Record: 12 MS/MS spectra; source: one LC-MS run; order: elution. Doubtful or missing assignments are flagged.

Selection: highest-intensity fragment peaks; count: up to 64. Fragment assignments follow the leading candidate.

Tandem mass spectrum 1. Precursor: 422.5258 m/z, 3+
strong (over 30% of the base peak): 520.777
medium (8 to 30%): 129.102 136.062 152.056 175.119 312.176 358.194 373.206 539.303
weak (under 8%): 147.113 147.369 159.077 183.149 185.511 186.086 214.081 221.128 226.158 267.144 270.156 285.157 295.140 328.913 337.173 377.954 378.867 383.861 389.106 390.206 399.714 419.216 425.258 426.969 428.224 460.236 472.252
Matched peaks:
- y1, 175.119
- y2, 312.176
- y3, 425.258
- y4, 539.303
- y4²⁺, 270.156
- y7²⁺, 399.714
- y8²⁺, 428.224
- y8-H2O²⁺, 419.216
- b3-H3PO4, 214.081
Suggested sequence: GSS(ph)VGTGTNLHR (low, 60%) or GS(ph)SVGTGTNLHR (very low, 35%)
Positional isomers that this scan does not fully resolve.

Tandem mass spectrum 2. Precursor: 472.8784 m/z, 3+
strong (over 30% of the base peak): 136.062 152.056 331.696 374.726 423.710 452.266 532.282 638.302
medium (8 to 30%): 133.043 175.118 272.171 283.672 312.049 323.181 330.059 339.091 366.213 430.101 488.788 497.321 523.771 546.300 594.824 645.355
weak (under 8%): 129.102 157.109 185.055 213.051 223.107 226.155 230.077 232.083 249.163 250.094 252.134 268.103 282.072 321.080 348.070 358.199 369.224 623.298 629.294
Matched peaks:
- y1, 175.118
- y2, 272.171
- y5²⁺, 331.696
- y8²⁺, 452.266
- y9²⁺, 532.282
- y1-H2O, 157.109
- y5-NH3, 645.355
- y5-NH3²⁺, 323.181
- y9-NH3²⁺, 523.771
- C(cam) immonium, 133.043
Suggested sequence: AS(ph)DC(cam)GLAPHRPR (fairly high, 90%)
Residues whose order the peaks leave open: A1-D3, G5-A7, P8-R10

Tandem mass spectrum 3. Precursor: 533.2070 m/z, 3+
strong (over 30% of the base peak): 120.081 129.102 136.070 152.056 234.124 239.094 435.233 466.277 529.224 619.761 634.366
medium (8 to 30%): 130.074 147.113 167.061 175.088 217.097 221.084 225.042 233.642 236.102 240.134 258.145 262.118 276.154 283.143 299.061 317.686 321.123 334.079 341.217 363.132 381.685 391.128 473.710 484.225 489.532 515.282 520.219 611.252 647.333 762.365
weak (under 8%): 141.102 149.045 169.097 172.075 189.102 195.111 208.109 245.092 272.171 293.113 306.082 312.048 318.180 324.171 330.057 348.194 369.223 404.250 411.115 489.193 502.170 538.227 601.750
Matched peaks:
- y1, 147.113
- y2, 276.154
- y3, 404.250
- y5, 647.333
- y5²⁺, 324.171
- y6, 762.365
- y6²⁺, 381.685
- b2, 262.118
- y1-H2O, 129.102
- y2-H2O, 258.145
- y4-NH3, 515.282
- y8-H3PO4²⁺, 473.710
- y9-H3PO4²⁺, 538.227
- y10-H3PO4²⁺, 619.761
- b2-NH3, 245.092
- a2, 234.124
- F immonium, 120.081
Suggested sequence: NFYES(ph)DDDQKEK (high, 99%)
Residues whose order the peaks leave open: N1-F2, Y3-D6, D8-Q9

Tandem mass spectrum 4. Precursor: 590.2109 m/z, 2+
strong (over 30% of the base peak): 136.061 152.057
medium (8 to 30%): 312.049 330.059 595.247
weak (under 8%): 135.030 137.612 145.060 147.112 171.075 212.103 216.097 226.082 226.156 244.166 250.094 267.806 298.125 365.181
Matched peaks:
- y1, 147.112
- y2, 244.166
- y5, 595.247
- y5²⁺, 298.125
- b2, 145.060
- b3, 216.097
- y2-H2O, 226.156
Suggested sequence: SGAAS(ph)MPSS(ph)PK (medium, 70%) or SGAAS(ph)MPS(ph)SPK (very low, 15%)
Positional isomers that this scan does not fully resolve.

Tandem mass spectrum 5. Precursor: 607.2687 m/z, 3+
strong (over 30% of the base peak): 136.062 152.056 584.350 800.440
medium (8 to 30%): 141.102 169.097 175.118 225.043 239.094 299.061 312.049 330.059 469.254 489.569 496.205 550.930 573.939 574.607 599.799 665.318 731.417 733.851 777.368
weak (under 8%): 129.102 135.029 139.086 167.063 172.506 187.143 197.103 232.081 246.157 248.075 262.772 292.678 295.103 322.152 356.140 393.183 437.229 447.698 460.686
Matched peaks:
- y1, 175.118
- y2, 246.157
- y5, 584.350
- y5²⁺, 292.678
- y6, 731.417
- b2, 169.097
- b4, 393.183
- y7-H3PO4, 800.440
- y8-H3PO4²⁺, 469.254
- y11-H3PO4²⁺, 599.799
- y12-H3PO4²⁺, 665.318
- y13-H3PO4²⁺, 733.851
- y14-H3PO4²⁺, 777.368
- b10-H3PO4²⁺, 496.205
- a2, 141.102
- p-H3PO4³⁺, 574.607
- internal-PSH, 322.152
- internal-SHM, 356.140
Suggested sequence: APSHMSSSHS(ph)FPQLAR (fairly high, 95%)
Residues whose order the peaks leave open: A1-P2, S3-H4, M5-S10, P12-L14

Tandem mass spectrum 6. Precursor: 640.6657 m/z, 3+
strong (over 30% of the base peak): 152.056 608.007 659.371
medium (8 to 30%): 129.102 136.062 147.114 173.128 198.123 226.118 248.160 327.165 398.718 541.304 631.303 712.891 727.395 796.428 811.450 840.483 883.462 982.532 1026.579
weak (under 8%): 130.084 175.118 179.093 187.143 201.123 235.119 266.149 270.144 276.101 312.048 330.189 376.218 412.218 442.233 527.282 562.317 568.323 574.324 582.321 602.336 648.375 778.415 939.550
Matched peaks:
- y1, 147.114
- y2, 248.160
- y3, 376.218
- y5, 562.317
- y6, 659.371
- y6²⁺, 330.189
- y7, 796.428
- y7²⁺, 398.718
- y8, 883.462
- y8²⁺, 442.233
- y9, 982.532
- y12²⁺, 648.375
- y13²⁺, 712.891
- b2, 201.123
- y1-H2O, 129.102
- y7-H2O, 778.415
- y15-H3PO4²⁺, 811.450
- b3-H3PO4, 270.144
- b5-H3PO4, 527.282
- b7-H3PO4, 727.395
- b8-H3PO4, 840.483
- b9-H3PO4, 939.550
- b10-H3PO4, 1026.579
- b11-H3PO4²⁺, 582.321
- a2, 173.128
- p-H3PO4³⁺, 608.007
- internal-HP, 235.119
- internal-PSVQ, 412.218
Suggested sequence: TVS(ph)KESLLVSHPSVQTK (fairly high, 95%)
Residues whose order the peaks leave open: T1-V2, S3-K4, S6-L8, S13-V14

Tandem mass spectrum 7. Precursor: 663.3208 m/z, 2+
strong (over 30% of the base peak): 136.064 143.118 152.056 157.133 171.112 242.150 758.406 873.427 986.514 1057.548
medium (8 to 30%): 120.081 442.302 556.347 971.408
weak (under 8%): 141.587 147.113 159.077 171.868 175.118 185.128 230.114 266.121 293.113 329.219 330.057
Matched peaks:
- y1, 147.113
- y8, 971.408
- b2, 171.112
- b3, 242.150
- y3-H3PO4, 329.219
- y4-H3PO4, 442.302
- y5-H3PO4, 556.347
- y7-H3PO4, 758.406
- y8-H3PO4, 873.427
- y9-H3PO4, 986.514
- y10-H3PO4, 1057.548
- a2, 143.118
- internal-AL-CO, 157.133
- internal-AL, 185.128
Suggested sequence: AVALDSDNIS(ph)LK (high, 98%)
Residues whose order the peaks leave open: A1-V2, D5-L11

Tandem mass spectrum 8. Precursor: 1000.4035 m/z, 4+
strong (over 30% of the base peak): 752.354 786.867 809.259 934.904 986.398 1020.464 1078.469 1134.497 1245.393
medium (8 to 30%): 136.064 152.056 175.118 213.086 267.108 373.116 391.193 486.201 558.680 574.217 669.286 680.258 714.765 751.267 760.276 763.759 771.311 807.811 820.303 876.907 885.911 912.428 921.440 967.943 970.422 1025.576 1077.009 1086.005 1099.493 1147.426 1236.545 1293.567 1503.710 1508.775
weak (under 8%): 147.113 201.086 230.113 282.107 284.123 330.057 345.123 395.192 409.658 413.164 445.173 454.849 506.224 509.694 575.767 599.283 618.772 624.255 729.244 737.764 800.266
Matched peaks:
- y1, 175.118
- y3, 391.193
- y4, 506.224
- y5, 669.286
- y8, 986.398
- y9, 1099.493
- y10, 1236.545
- y10²⁺, 618.772
- y11, 1293.567
- y13, 1503.710
- y13²⁺, 752.354
- y16²⁺, 934.904
- y17²⁺, 970.422
- y19²⁺, 1078.469
- b2, 267.108
- b9²⁺, 558.680
- b10, 1245.393
- b12²⁺, 729.244
- b13²⁺, 809.259
- y14-H3PO4²⁺, 786.867
- y16-H3PO4²⁺, 885.911
- y17-H3PO4²⁺, 921.440
- y20-H3PO4²⁺, 1086.005
- b7-H3PO4²⁺, 409.658
- b8-H3PO4²⁺, 445.173
- b9-H3PO4²⁺, 509.694
- b10-H3PO4, 1147.426
- b10-H3PO4²⁺, 574.217
- b12-H3PO4²⁺, 680.258
- b13-H3PO4²⁺, 760.276
- b13-H2O²⁺, 800.266
- internal-EA, 201.086
- internal-PD, 213.086
- internal-PDC(cam), 373.116
- internal-PDC(cam)I, 486.201
- internal-PDC(cam)II, 599.283
Suggested sequence: HETS(ph)DHEAEEPDC(cam)IISEAPTS(ph)PLGHLTSEYDTDR (low, 55%) or HET(ph)SDHEAEEPDC(cam)IISEAPTS(ph)PLGHLTSEYDTDR (low, 40%)
Positional isomers that this scan does not fully resolve.

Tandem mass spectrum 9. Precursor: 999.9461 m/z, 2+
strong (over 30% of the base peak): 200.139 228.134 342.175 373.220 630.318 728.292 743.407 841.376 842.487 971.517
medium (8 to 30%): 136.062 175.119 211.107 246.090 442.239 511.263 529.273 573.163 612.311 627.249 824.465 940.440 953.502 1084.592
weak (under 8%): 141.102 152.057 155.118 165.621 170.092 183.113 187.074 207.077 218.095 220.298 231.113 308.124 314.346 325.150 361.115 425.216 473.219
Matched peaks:
- y1, 175.119
- y3, 373.220
- y5, 627.249
- y6, 728.292
- y7, 841.376
- y8, 940.440
- b2, 228.134
- b3, 342.175
- b4, 473.219
- y4-H3PO4, 442.239
- y5-H3PO4, 529.273
- y6-H3PO4, 630.318
- y7-H3PO4, 743.407
- y8-H3PO4, 842.487
- y9-H3PO4, 971.517
- y10-H3PO4, 1084.592
- b2-NH3, 211.107
- b3-NH3, 325.150
- a2, 200.139
- internal-NM-CO, 218.095
- internal-NM, 246.090
- internal-NMD, 361.115
Suggested sequence: NINMDNDLEVLTSS(ph)PTR (high, 98%)
Residues whose order the peaks leave open: N1-I2, D5-E9, S13-S14, P15-T16

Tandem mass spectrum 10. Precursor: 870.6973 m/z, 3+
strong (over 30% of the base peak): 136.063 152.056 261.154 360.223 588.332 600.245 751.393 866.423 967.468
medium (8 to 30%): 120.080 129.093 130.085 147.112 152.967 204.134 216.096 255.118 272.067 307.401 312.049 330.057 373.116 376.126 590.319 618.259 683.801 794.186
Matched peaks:
- y1, 147.112
- y2, 204.134
- y3, 261.154
- y4, 360.223
- y6, 588.332
- y7, 751.393
- y8, 866.423
- y9, 967.468
- b5, 618.259
- y1-NH3, 130.085
- b2-H2O, 272.067
- b3-H2O, 373.116
- b5-H2O, 600.245
- internal-TN, 216.096
- internal-C(cam)TN, 376.126
Suggested sequence: EC(cam)TNILEGDES(ph)DSLTDYDIVGGK (low, 45%) or EC(cam)TNILEGDESDS(ph)LTDYDIVGGK (low, 40%)
Positional isomers that this scan does not fully resolve.

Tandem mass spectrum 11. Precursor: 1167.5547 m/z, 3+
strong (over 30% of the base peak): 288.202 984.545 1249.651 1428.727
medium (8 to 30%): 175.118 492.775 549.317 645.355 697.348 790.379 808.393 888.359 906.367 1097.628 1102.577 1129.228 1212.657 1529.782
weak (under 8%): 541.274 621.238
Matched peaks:
- y1, 175.118
- y2, 288.202
- y5, 645.355
- y8, 984.545
- y8²⁺, 492.775
- y9, 1097.628
- y9²⁺, 549.317
- y10, 1212.657
- y12, 1428.727
- y13, 1529.782
- b5-H3PO4, 541.274
- b5-H2O, 621.238
- b8-H3PO4, 906.367
- internal-PNKIED, 697.348
Suggested sequence: EVS(ph)SRPST(ph)PGLSVVSGISATSEDIPNKIEDLR (very low, 20%) or EVSS(ph)RPST(ph)PGLSVVSGISATSEDIPNKIEDLR (very low, 10%) or EVSSRPS(ph)T(ph)PGLSVVSGISATSEDIPNKIEDLR (very low, 10%) or EVS(ph)SRPS(ph)TPGLSVVSGISATSEDIPNKIEDLR (very low, 10%)
Positional isomers that this scan does not fully resolve.

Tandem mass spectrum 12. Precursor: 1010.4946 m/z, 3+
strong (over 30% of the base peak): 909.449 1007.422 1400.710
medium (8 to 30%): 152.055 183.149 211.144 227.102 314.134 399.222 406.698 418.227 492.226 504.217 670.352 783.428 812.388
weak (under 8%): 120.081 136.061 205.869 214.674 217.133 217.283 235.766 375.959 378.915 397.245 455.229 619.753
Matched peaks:
- y4, 418.227
- y9, 1007.422
- y9²⁺, 504.217
- b6, 670.352
- b7, 783.428
- b13, 1400.710
- y8-H3PO4, 812.388
- y8-H3PO4²⁺, 406.698
- y9-H3PO4, 909.449
- y9-H3PO4²⁺, 455.229
- internal-PI-CO, 183.149
- internal-PI, 211.144
- internal-PE, 227.102
- internal-PES, 314.134
- internal-SPIV, 397.245
Suggested sequence: REAEALLQSMGLTPESPIVPPPMS(ph)PSSK (low, 60%)

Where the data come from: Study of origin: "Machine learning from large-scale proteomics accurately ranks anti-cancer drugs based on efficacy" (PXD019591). The origin of the sample is Homo sapiens. Sample details: material: cancer cell line. Proteins were subjected to digestion with trypsin. The peptides were measured on Q Exactive Plus.